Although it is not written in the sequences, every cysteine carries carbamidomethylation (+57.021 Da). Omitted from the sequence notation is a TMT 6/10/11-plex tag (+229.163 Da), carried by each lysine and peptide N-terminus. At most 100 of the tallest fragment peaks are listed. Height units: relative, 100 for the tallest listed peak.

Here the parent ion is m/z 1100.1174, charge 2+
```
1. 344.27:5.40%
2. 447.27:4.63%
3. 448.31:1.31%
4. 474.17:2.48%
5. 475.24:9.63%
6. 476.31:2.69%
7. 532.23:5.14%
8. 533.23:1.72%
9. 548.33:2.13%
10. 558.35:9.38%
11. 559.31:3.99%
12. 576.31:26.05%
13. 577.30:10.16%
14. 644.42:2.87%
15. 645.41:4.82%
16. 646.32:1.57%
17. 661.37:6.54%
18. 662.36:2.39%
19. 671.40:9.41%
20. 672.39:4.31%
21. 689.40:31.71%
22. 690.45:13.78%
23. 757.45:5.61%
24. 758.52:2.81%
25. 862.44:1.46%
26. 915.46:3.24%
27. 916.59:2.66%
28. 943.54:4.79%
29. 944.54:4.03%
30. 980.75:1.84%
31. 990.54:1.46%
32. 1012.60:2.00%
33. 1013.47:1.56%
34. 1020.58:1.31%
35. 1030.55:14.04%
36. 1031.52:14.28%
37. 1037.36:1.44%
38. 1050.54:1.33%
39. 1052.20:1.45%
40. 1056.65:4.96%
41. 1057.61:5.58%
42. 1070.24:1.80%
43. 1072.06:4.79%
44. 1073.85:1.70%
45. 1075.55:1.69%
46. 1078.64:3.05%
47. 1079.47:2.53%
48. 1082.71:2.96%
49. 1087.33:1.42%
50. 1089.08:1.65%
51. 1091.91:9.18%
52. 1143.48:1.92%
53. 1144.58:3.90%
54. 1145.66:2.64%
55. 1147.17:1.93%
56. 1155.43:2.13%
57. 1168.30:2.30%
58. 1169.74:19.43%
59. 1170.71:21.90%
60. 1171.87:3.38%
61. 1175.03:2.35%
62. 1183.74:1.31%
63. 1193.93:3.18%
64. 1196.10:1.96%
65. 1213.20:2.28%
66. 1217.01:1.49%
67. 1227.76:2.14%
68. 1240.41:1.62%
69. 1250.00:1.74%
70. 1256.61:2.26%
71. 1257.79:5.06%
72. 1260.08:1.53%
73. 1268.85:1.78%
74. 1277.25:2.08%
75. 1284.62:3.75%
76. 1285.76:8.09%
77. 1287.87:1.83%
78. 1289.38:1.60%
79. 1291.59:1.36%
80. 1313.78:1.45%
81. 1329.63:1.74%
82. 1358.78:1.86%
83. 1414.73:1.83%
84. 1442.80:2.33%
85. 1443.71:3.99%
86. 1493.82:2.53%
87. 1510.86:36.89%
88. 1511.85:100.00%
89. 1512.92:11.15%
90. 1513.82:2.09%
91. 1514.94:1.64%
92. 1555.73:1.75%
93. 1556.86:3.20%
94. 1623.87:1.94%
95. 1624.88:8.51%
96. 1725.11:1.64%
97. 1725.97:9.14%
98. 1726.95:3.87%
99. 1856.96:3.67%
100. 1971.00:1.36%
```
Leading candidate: NMTIPEDILGEIAVSIVR (confidence 99%)
PTMs: only the fixed ones
Chemical formula: C94[13C]4H168N23[15N]O30S
Explained intensity: 47%
Backbone bonds with an ion: 11 of 17
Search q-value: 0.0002
From protein: Dual specificity mitogen-activated protein kinase kinase 3 (MAP2K3, P46734)
Protein's organism: Homo sapiens
Observed mass: 2198.220 Da
Order taken from the database: P5-E6, G10-E11, A13-V14, S15-R18
Marked peaks: 344.27 b1, 447.27 a2, 474.17 y4, 475.24 b2, 476.31 b2 M+1, 548.33 a3, 558.35 b3-H2O, 576.31 b3, 577.30 b3 M+1, 644.42 y6, 661.37 a4, 671.40 b4-H2O, 689.40 b4, 690.45 b4 M+1, 757.45 y7, 915.46 b6, 943.54 y9, 1012.60 b7-H2O, 1030.55 b7, 1056.65 y10, 1091.91 prec-NH3^2, 1169.74 y11, 1256.61 b9, 1284.62 y12, 1285.76 a10, 1442.80 b11, 1493.82 y14-NH3, 1510.86 y14, 1725.97 b14, 1726.95 b14 M+1

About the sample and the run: The specimen is from Homo sapiens. Sample conditions: fraction: 17. Digestion of the proteins employed trypsin. Fragmentation: CID; instrument: Orbitrap Fusion Lumos. The fragment scans are low resolution (about ±0.5 m/z).